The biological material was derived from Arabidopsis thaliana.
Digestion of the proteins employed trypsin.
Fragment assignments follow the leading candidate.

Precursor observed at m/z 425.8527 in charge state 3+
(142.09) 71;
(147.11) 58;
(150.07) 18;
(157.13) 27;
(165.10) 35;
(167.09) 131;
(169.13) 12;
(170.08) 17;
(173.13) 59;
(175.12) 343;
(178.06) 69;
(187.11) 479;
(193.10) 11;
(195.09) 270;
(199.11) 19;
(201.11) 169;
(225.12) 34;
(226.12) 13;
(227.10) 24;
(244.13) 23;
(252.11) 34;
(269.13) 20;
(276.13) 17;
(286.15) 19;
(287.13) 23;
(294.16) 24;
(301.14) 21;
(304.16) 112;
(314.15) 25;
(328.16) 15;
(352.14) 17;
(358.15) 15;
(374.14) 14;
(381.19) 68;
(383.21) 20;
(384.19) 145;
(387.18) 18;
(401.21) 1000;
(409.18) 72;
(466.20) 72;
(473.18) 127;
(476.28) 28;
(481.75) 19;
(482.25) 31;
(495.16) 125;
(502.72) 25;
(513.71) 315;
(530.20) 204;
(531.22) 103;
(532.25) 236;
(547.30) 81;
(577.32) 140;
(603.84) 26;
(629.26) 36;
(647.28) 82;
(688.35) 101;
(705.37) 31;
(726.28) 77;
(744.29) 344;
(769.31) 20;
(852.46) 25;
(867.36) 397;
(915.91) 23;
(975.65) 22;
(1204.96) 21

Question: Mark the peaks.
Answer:
175.12 → y1
304.16 → y2
401.21 → y3
201.11 → y3^2
532.25 → y4
647.28 → y5
867.36 → y7
502.72 → y8^2
531.22 → y9^2
409.18 → b4
466.20 → b5
629.26 → b6
744.29 → b7
286.15 → y2-H2O
287.13 → y2-NH3
383.21 → y3-H2O
384.19 → y3-NH3
726.28 → b7-H2O
187.11 → a2
244.13 → a3
381.19 → a4
167.09 → int GH-CO
195.09 → int GH
199.11 → int PE-CO
227.10 → int PE
252.11 → int GHG
294.16 → int VGH
358.15 → int MPE
473.18 → int HGYD

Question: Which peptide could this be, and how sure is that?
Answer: DVGHGYDMPER (0.99)

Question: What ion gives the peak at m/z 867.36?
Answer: The signal at m/z 867.36 corresponds to y7, namely the last 7 residues (GYDMPER), charge 1+.